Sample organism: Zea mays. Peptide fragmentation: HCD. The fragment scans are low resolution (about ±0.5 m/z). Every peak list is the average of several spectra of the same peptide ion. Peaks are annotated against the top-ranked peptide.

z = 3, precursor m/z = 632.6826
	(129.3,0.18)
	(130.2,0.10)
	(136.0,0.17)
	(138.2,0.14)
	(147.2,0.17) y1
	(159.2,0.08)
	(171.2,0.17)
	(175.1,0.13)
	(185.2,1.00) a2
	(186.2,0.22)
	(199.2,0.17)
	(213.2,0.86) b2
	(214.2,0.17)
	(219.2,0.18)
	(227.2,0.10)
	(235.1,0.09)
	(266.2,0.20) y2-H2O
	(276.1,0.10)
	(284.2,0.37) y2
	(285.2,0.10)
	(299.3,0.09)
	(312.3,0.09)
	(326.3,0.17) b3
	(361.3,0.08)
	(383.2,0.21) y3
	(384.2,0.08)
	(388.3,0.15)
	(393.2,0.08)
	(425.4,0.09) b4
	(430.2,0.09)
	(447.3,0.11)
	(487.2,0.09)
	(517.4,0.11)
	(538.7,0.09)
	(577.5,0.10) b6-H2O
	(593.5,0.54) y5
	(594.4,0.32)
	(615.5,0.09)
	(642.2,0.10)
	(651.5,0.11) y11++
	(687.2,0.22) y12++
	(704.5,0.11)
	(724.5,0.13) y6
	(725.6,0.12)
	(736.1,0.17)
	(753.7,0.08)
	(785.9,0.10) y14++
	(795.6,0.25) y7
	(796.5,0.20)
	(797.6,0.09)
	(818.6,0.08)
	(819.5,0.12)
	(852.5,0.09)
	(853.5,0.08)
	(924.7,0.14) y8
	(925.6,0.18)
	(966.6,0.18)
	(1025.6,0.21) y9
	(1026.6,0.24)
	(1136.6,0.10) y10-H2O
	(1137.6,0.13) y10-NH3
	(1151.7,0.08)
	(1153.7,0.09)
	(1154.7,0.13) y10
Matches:
1. VLIVVAM(ox)Q(deam)TEAMPLVHK, confident
Modified residues: oxidation on M7 and deamidation on Q8 | Formula: C85H146N20O24S2 | Monoisotopic mass: 1895.0260 Da | Explained intensity: 48% | Stretches of unproven order: V1-L2, P13-L14